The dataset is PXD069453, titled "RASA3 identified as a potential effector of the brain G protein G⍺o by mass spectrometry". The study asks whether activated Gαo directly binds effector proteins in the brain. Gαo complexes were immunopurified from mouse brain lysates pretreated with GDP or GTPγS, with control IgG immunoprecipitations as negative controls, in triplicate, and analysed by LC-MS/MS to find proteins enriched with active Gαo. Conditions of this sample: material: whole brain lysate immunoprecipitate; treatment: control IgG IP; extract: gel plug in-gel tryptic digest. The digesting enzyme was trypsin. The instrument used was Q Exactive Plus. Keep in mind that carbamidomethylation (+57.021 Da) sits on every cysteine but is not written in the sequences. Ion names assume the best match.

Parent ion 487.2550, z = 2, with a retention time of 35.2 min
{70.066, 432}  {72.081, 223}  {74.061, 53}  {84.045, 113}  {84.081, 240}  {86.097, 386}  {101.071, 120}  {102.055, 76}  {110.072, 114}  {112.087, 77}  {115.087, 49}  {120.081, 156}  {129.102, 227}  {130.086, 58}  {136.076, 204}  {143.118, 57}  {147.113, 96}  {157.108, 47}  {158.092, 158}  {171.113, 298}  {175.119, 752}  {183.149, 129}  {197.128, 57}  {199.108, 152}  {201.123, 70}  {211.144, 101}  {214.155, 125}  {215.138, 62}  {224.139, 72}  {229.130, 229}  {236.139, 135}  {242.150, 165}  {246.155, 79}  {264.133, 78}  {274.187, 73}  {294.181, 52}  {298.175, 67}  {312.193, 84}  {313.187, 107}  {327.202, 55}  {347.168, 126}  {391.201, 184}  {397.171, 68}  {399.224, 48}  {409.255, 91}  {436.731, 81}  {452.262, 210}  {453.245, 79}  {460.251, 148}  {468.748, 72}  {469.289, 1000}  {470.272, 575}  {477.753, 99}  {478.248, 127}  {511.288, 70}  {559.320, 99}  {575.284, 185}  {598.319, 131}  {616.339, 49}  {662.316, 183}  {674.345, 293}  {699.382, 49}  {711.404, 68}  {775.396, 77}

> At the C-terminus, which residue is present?
K = lysine.

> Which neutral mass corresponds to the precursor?
972.495 Da [(m/z − 1.00728) × 2].

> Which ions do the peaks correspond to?
y(1) +K = 147.113, y(3) +PM(ox) = 391.201, y(5) +PS = 575.284, y(6) +S = 662.316, y(7) +L = 775.396, y(8)^2 +P = 436.731, b(2) +TP = 199.108, b(3) +L = 312.193, b(4) +S = 399.224, y(1)-H2O = 129.102, y(1)-NH3 = 130.086, y(3)-CH4SO = 327.202, y(5)-CH4SO = 511.288, y(6)-CH4SO = 598.319, y(7)-CH4SO = 711.404, b(3)-H2O = 294.181, a(1) = 74.061, a(2) = 171.113, precursor-H2O^2 = 478.248, int. PLS = 298.175, P immonium = 70.066, K-NH3 immonium = 84.081, L/I immonium = 86.097

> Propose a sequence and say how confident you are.
- TPLSPSPM(ox)K (confidence 99%)

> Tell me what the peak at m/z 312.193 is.
The peak at m/z 312.193 is assigned to b(3), which represents the first 3 residues (TPL), charge 1+.

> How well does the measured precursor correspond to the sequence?
By calculation the m/z is 487.2548, which means an error of +0.4 ppm.